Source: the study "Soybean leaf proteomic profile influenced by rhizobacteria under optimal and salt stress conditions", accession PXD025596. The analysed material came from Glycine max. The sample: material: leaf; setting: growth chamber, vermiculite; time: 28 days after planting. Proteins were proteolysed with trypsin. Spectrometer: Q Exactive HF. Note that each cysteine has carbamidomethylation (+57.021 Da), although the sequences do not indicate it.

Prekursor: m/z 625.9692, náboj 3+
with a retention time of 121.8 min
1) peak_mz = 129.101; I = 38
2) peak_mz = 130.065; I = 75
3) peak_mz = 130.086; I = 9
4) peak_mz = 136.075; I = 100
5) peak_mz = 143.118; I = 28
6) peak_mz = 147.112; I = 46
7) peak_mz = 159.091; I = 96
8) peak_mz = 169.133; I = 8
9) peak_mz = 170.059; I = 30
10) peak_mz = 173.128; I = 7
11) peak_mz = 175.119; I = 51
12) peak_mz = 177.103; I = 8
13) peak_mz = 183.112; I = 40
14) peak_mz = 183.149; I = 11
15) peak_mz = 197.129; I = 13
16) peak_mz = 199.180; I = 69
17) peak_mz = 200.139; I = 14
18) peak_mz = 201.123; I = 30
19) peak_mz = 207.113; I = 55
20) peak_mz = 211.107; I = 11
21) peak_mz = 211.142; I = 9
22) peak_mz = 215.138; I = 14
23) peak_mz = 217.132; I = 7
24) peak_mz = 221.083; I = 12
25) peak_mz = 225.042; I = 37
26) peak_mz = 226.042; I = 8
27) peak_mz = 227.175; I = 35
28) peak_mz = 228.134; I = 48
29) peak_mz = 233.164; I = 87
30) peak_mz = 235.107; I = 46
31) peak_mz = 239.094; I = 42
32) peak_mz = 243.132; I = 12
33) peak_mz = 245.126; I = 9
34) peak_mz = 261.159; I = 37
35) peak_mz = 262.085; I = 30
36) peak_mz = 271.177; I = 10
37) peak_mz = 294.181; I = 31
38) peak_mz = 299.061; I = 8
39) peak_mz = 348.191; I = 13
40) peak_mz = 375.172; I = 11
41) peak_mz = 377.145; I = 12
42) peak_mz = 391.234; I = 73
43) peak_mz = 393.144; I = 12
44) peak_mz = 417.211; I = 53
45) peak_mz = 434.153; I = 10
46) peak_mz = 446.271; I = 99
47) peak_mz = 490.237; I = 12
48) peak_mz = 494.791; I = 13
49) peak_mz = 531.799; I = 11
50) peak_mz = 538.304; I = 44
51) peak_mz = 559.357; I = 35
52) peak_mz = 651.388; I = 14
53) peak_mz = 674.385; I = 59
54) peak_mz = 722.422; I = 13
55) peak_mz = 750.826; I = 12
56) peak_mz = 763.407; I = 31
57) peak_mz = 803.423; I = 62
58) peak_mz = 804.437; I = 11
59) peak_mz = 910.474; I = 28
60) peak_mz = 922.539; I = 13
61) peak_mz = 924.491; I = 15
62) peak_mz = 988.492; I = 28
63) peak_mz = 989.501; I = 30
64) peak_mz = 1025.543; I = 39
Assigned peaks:
175.119 → y1 +R
446.271 → y4 +GTI
559.357 → y5 +I
674.385 → y6 +D
803.423 → y7 +E
989.501 → y8 +W
235.107 → b2 +AY
348.191 → b3 +L
271.177 → y2-NH3
207.113 → a2
377.145 → int(FND)
136.075 → imm Y
159.091 → imm W
Best match: AYLFNDYWEDIGTIR
Estimated probability: 99%
Alternatives: none in contention
Mods: none
Molecular formula: C88H122N20O26
Theoretical neutral mass: 1874.8839 Da
Precursor error: +1.0 ppm
Share of listed intensity explained: 34%
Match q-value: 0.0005
Measured neutral mass: 1874.886 Da
Probably co-isolated: LLTCIIFPFK, charge 2, m/z 626.36; its peaks: y1 147.112, b2 227.175, y2 294.181, y3 391.234, y4 538.304, y5 651.388, y8 1025.543